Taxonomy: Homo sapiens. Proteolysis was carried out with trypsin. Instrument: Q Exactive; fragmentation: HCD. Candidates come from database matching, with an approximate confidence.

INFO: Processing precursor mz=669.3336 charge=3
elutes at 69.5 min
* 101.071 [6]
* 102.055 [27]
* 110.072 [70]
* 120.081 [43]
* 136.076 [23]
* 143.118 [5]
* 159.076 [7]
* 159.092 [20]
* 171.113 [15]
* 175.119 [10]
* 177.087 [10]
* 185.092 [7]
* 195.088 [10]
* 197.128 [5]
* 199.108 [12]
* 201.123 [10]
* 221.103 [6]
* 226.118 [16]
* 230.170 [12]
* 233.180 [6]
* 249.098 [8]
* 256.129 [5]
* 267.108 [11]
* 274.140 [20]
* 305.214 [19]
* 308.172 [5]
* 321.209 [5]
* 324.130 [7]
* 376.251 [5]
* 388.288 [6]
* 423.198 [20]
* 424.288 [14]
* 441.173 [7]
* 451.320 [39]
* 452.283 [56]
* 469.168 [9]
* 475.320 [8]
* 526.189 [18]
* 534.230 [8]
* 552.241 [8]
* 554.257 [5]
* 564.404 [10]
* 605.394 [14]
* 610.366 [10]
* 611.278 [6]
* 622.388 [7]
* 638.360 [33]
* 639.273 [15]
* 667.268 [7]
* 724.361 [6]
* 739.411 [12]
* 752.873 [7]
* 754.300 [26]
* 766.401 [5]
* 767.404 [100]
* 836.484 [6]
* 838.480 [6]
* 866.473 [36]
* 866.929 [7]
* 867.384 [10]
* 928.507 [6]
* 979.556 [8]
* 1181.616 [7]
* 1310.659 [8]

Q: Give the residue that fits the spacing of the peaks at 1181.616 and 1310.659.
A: Gap: 129.043 | Match: glutamate (E) | Residue mass: 129.043

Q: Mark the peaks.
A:
177.09	y2 +TG
274.14	y3 +P
452.28	b1 +[TMTpro]-F
638.36	b2 +W
767.40	b3 +E
866.47	b4 +V
979.56	b5 +I
1181.62	b7 +SD
1310.66	b8 +E
724.36	b9(2+) +H
752.87	b10(2+) +G
866.93	b12(2+) +ID
159.08	y2-H2O
256.13	y3-H2O
424.29	a1
610.37	a2
739.41	a3
838.48	a4
143.12	int. GI-CO
171.11	int. GI
195.09	int. HG
199.11	int. PT
201.12	int. IS
249.10	int. EH-H2O
267.11	int. EH
308.17	int. HGI
324.13	int. EHG
423.20	int. HGID
469.17	int. SDEH
102.06	imm E
110.07	imm H
120.08	imm F
159.09	imm W
305.21	whole tag

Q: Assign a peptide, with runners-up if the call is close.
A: [TMTpro]-FWEVISDEHGIDPTG [high, 99%]

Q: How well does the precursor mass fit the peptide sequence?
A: Against the calculated m/z of 669.3324, the error is +1.8 ppm.